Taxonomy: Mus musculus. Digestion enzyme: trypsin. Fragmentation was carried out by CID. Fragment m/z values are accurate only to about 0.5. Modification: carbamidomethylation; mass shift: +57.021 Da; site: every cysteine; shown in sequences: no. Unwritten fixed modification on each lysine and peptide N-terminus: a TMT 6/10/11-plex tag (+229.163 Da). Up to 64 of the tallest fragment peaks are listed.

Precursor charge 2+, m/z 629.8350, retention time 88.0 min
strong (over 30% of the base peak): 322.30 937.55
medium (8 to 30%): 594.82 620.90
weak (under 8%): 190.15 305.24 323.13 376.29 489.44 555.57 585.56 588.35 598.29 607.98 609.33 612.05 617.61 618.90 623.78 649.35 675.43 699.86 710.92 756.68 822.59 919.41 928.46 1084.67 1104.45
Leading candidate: TGSISFDFR [very strong]
Calculated monoisotopic mass: 1257.6556 Da
Backbone bonds with an ion: 3 of 8
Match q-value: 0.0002
Residues the ladder does not order: T1-I4, F6-D7, F8-R9
Annotated peaks:
y2 +FR	322.30
b4	588.35
b5 +S	675.43
b7 +FD	937.55
y2-NH3	305.24
precursor-H2O(2+)	620.90